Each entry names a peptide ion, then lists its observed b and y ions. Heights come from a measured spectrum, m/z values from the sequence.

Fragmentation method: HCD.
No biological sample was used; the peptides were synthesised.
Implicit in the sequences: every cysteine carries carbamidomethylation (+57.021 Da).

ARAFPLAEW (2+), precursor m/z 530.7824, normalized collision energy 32
(856.468 100.0) [b_8+]
(727.425 72.9) [b_7+]
(656.388 42.4) [b_6+]
(615.314 3.2) [y_5+]
(543.304 2.2) [b_5+]
(446.251 23.4) [b_4+]
(428.737 1.5) [b_8++]
(405.177 1.2) [y_3+]
(364.216 5.8) [b_7++]
(334.140 4.9) [y_2+]
(328.698 2.2) [b_6++]
(299.183 2.4) [b_3+]
(272.156 10.8) [b_5++]
(228.146 2.4) [b_2+]
(205.097 69.0) [y_1+]

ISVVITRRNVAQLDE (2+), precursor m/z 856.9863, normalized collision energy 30
(944.480 1.7) [y_8+]
(925.594 1.2) [b_8+]
(783.460 100.0) [b_14++]
(769.493 1.8) [b_7+]
(756.928 1.0) [y_13++]
(725.946 5.7) [b_13++]
(669.404 4.4) [b_12++]
(605.375 2.6) [b_11++]
(575.267 1.4) [y_5+]
(569.856 1.7) [b_10++]
(520.322 3.1) [b_9++]
(504.230 1.8) [y_4+]
(463.301 1.0) [b_8++]
(399.260 4.2) [b_4+]
(376.171 2.4) [y_3+]
(300.192 3.1) [b_3+]
(263.087 2.9) [y_2+]
(201.123 3.1) [b_2+]
(148.060 2.1) [y_1+]

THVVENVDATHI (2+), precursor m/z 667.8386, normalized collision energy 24
(1096.563 100.0) [y_10+]
(1066.516 10.9) [b_10+]
(997.495 73.8) [y_9+]
(898.427 29.6) [y_8+]
(894.432 8.8) [b_8+]
(779.405 6.0) [b_7+]
(769.384 16.4) [y_7+]
(617.315 17.6) [y_11++]
(602.291 28.1) [b_11++]
(566.293 10.4) [b_5+]
(556.273 5.2) [y_5+]
(533.762 5.7) [b_10++]
(441.246 12.3) [y_4+]
(437.251 17.2) [b_4+]
(370.208 7.9) [y_3+]
(338.182 66.0) [b_3+]
(269.161 18.1) [y_2+]
(239.114 87.2) [b_2+]

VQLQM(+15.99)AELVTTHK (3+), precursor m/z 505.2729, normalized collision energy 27
(1173.593 0.9) [y_10+]
(1045.535 13.8) [y_9+]
(1028.544 1.0) [b_9+]
(929.476 5.5) [b_8+]
(898.499 12.9) [y_8+]
(827.462 14.1) [y_7+]
(816.392 14.5) [b_7+]
(707.872 16.5) [y_12++]
(698.420 37.5) [y_6+]
(687.349 10.9) [b_6+]
(684.353 1.0) [b_12++]
(643.842 100.0) [y_11++]
(616.312 12.7) [b_5+]
(587.300 19.1) [y_10++]
(585.336 39.5) [y_5+]
(523.271 12.7) [y_9++]
(486.267 41.8) [y_4+]
(469.277 10.5) [b_4+]
(449.753 2.7) [y_8++]
(414.235 1.5) [y_7++]
(385.219 8.2) [y_3+]
(349.713 7.6) [y_6++]
(341.218 5.9) [b_3+]
(293.171 6.5) [y_5++]
(284.172 7.5) [y_2+]
(243.637 1.8) [y_4++]
(228.134 51.9) [b_2+]
(147.113 5.6) [y_1+]

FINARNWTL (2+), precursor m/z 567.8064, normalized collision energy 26
(1003.511 9.6) [b_8+]
(987.537 9.0) [y_8+]
(902.463 19.3) [b_7+]
(874.453 100.0) [y_7+]
(760.410 10.6) [y_6+]
(716.384 5.5) [b_6+]
(689.373 4.5) [y_5+]
(602.341 3.4) [b_5+]
(502.259 7.4) [b_8++]
(494.272 3.2) [y_8++]
(451.735 3.8) [b_7++]
(446.240 0.8) [b_4+]
(437.730 11.1) [y_7++]
(419.229 0.7) [y_3+]
(375.203 5.1) [b_3+]
(358.696 0.6) [b_6++]
(261.160 18.3) [b_2+]
(132.102 5.7) [y_1+]

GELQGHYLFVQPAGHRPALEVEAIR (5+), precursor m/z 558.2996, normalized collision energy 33
(1045.510 2.1) [b_9+]
(997.568 2.8) [y_9+]
(945.521 1.7) [y_17++]
(898.442 2.5) [b_8+]
(871.987 3.0) [y_16++]
(822.452 8.5) [y_15++]
(758.423 100.0) [y_14++]
(716.394 2.9) [y_6+]
(709.897 15.6) [y_13++]
(674.378 23.4) [y_12++]
(645.867 3.7) [y_11++]
(630.683 2.8) [y_17+++]
(587.351 5.6) [y_5+]
(577.338 1.7) [y_10++]
(523.259 1.5) [b_9++]
(505.951 21.7) [y_14+++]
(499.287 1.3) [y_9++]
(488.283 8.1) [y_4+]
(430.914 1.4) [y_11+++]
(359.240 6.7) [y_3+]
(300.155 2.4) [b_3+]
(288.203 1.9) [y_2+]
(187.071 14.8) [b_2+]
(175.119 9.3) [y_1+]

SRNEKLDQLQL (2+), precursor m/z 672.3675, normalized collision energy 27
(1100.595 4.2) [y_9+]
(1084.575 70.5) [b_9+]
(971.490 37.3) [b_8+]
(857.509 4.6) [y_7+]
(843.432 54.4) [b_7+]
(729.414 10.0) [y_6+]
(728.405 25.5) [b_6+]
(628.852 2.5) [y_10++]
(616.330 22.9) [y_5+]
(615.321 24.6) [b_5+]
(606.820 100.0) [b_10++]
(542.791 40.1) [b_9++]
(501.303 8.3) [y_4+]
(487.226 16.1) [b_4+]
(486.249 15.7) [b_8++]
(422.220 5.3) [b_7++]
(373.245 10.6) [y_3+]
(358.183 4.1) [b_3+]
(260.160 38.7) [y_2+]
(244.140 4.8) [b_2+]
(132.102 3.7) [y_1+]

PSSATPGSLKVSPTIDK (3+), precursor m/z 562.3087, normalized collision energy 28
(1241.710 12.8) [y_12+]
(1144.657 1.7) [y_11+]
(1000.604 2.5) [y_9+]
(926.494 1.5) [b_10+]
(887.520 8.5) [y_8+]
(798.399 4.1) [b_9+]
(794.433 100.0) [y_16++]
(769.907 4.1) [b_16++]
(759.425 21.0) [y_7+]
(750.917 76.1) [y_15++]
(712.393 1.5) [b_15++]
(707.401 12.2) [y_14++]
(685.315 2.9) [b_8+]
(671.882 20.8) [y_13++]
(660.356 16.0) [y_6+]
(655.851 3.1) [b_14++]
(621.359 54.2) [y_12++]
(598.283 1.6) [b_7+]
(573.324 9.6) [y_5+]
(572.832 1.4) [y_11++]
(556.801 0.7) [b_12++]
(513.285 3.9) [b_11++]
(500.806 1.6) [y_9++]
(476.271 0.5) [y_4+]
(444.263 4.8) [y_8++]
(444.209 8.9) [b_5+]
(375.224 2.5) [y_3+]
(343.161 5.2) [b_4+]
(272.124 3.6) [b_3+]
(262.140 14.2) [y_2+]
(185.092 23.6) [b_2+]
(147.113 9.4) [y_1+]

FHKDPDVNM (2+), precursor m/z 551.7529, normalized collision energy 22
(955.430 22.3) [y_8+]
(953.448 14.6) [b_8+]
(839.405 100.0) [b_7+]
(818.371 76.9) [y_7+]
(740.336 13.1) [b_6+]
(575.249 9.3) [y_5+]
(528.257 20.8) [b_4+]
(478.219 78.8) [y_8++]
(477.227 88.1) [b_8++]
(420.206 14.2) [b_7++]
(370.672 6.8) [b_6++]
(363.170 9.6) [y_3+]
(285.135 62.8) [b_2+]
(264.101 76.5) [y_2+]
(150.058 10.2) [y_1+]

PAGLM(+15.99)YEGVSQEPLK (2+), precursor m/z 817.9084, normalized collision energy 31
(1537.757 11.0) [y_14+]
(1466.720 21.0) [y_13+]
(1296.614 27.7) [y_11+]
(1278.567 15.6) [b_12+]
(1149.579 69.2) [y_10+]
(986.515 37.6) [y_9+]
(934.434 24.7) [b_9+]
(857.473 53.2) [y_8+]
(835.365 9.8) [b_8+]
(778.344 11.1) [b_7+]
(701.383 52.6) [y_6+]
(649.301 20.0) [b_6+]
(648.811 11.8) [y_11++]
(614.351 7.4) [y_5+]
(486.238 20.7) [b_5+]
(357.250 100.0) [y_3+]
(339.203 39.0) [b_4+]
(260.197 14.7) [y_2+]
(226.119 71.8) [b_3+]
(169.097 34.2) [b_2+]
(147.113 35.2) [y_1+]

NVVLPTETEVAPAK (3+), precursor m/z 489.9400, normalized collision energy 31
(1042.542 13.6) [y_10+]
(945.489 11.9) [y_9+]
(844.441 7.0) [y_8+]
(715.398 9.4) [y_7+]
(614.351 6.4) [y_6+]
(578.316 3.2) [y_11++]
(521.774 23.7) [y_10++]
(485.308 27.1) [y_5+]
(426.271 5.1) [b_4+]
(386.240 38.0) [y_4+]
(315.203 85.2) [y_3+]
(313.187 32.0) [b_3+]
(218.150 11.1) [y_2+]
(214.119 100.0) [b_2+]
(147.113 41.5) [y_1+]

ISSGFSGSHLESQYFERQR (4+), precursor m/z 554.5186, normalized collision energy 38
(964.456 26.2) [y_16++]
(935.945 12.5) [y_15++]
(862.411 100.0) [y_14++]
(818.895 56.9) [y_13++]
(790.384 30.2) [y_12++]
(746.868 43.0) [y_11++]
(735.390 8.7) [y_5+]
(701.328 8.3) [y_18+++]
(678.339 67.9) [y_10++]
(672.317 11.3) [y_17+++]
(643.306 11.9) [y_16+++]
(624.299 22.1) [y_15+++]
(621.797 34.3) [y_9++]
(588.321 7.3) [y_4+]
(575.276 45.7) [y_14+++]
(557.275 33.7) [y_8++]
(527.259 10.1) [y_12+++]
(498.248 32.0) [y_11+++]
(459.279 7.6) [y_3+]
(303.178 9.6) [y_2+]
(230.143 8.8) [y_3++]
(201.123 60.7) [b_2+]
(175.119 70.6) [y_1+]